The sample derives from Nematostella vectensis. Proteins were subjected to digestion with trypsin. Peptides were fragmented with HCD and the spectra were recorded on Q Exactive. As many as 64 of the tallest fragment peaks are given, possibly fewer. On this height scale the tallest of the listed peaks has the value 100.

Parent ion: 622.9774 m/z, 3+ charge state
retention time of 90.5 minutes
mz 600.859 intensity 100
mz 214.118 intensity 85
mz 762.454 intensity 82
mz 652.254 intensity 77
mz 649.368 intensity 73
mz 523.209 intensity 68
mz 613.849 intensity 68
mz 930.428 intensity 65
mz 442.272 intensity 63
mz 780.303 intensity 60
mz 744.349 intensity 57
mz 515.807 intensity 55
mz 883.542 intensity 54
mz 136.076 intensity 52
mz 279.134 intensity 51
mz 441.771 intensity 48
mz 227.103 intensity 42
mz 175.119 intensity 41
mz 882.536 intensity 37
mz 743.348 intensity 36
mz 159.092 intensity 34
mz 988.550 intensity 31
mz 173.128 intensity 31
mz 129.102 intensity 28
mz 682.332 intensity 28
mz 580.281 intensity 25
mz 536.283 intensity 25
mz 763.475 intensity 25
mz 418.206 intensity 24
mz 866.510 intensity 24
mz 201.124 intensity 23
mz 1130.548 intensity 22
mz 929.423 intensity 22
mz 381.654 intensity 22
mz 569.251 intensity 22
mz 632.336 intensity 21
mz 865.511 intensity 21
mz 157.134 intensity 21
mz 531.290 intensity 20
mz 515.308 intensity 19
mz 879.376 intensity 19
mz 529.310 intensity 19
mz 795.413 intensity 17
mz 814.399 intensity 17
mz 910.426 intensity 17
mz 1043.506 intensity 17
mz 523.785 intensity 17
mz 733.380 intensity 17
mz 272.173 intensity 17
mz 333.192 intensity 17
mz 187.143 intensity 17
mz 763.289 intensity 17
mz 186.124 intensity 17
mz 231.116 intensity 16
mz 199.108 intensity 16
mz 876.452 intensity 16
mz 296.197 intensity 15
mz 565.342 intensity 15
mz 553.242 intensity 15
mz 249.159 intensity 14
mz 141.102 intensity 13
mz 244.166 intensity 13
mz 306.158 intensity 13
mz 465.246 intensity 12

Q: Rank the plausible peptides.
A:
* ALDVHLIPEVQEGC[Carbamidomethyl]MR | secure

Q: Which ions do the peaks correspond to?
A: y1 = 175.119 | y2 = 306.158 | y4 = 523.209 | y5 = 652.254 | y6 = 780.303 | y7 = 879.376 | y9^2 = 553.242 | b5 = 536.283 | b6 = 649.368 | b7 = 762.454 | b9 = 988.550 | y6-NH3 = 763.289 | y6-H2O^2 = 381.654 | a2 = 157.134 | int LDVH = 465.246

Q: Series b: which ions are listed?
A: b5, b6, b7 and b9.

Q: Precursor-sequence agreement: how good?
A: We calculate m/z 622.9782, so the error is -1.3 ppm.

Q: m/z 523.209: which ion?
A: The peak at m/z 523.209 is the ion y4, which here means the last 4 residues (GCMR), charge 1+.